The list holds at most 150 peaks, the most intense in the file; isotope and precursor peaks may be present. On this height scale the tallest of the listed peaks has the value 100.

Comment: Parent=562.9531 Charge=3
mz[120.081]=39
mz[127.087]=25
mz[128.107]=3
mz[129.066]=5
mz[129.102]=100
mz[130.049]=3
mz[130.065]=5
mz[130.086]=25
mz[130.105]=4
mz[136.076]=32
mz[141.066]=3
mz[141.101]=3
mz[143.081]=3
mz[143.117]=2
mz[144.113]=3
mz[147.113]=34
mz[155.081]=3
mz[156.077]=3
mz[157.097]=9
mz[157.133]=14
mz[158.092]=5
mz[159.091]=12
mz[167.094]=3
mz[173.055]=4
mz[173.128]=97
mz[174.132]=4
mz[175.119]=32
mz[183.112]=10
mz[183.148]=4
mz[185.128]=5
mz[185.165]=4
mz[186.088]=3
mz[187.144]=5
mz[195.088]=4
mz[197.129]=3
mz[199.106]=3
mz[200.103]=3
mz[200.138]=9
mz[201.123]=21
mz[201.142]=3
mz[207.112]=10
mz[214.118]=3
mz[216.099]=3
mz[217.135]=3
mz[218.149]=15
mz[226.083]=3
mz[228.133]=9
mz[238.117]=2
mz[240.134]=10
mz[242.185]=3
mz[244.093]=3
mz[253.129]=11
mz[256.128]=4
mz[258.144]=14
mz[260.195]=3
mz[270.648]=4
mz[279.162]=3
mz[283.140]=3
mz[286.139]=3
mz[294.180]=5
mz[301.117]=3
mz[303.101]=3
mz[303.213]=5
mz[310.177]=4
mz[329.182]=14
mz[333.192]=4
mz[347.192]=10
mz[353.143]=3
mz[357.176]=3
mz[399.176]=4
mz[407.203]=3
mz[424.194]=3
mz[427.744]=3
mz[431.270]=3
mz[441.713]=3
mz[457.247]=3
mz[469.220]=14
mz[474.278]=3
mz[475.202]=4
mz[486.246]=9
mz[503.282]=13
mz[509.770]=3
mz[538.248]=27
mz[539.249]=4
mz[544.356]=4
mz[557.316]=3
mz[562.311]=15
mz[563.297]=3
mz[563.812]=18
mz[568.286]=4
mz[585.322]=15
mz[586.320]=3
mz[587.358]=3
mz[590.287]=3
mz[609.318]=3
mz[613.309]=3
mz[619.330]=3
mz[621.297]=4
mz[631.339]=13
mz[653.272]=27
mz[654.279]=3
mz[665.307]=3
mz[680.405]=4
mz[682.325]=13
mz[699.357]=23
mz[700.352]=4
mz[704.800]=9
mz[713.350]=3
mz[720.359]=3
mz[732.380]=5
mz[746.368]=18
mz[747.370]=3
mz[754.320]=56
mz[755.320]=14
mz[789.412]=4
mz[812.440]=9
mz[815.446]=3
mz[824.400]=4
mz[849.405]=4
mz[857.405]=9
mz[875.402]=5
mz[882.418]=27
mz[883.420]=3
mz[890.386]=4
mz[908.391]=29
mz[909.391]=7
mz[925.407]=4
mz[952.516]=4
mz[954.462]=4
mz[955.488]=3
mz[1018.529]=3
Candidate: KGWNVNIEDGAGVEAK
Assignment confidence: 0.99
Chemical formula: C73H115N21O25; Calculated mass: 1685.8373 Da; Precursor mass error: +0.1 ppm; Cleavages seen: 10 of 15; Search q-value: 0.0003; Taxon: Dreissena polymorpha; Observed mass: 1685.837 Da; Order not shown by the fragments: K1-N4, V5-N6, G10-A11
Peak labels:
ion	m/z
y(1)-H2O	129.102
y(1)-NH3	130.086
y(1)	147.113
W immonium	159.091
internal-GAG	186.088
y(2)-H2O	200.138
y(2)-NH3	201.123
y(2)-H2O iso1	201.142
y(2)	218.149
internal-AGV	228.133
internal-DGA	244.093
internal-GVE	286.139
y(3)-H2O	329.182
y(3)	347.192
internal-NIE	357.176
b(4)-NH3	469.220
b(4)	486.246
y(5)	503.282
b(5)-NH3	568.286
b(12)^2+	621.297
y(7)	631.339
b(6)-NH3	682.325
b(6)	699.357
y(8)	746.368
y(8) iso1	747.370
b(7)	812.440
y(9)-H2O	857.405
y(9)	875.402

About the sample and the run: The sample was obtained from Dreissena polymorpha. Digest: trypsin. Spectra from Q Exactive HF.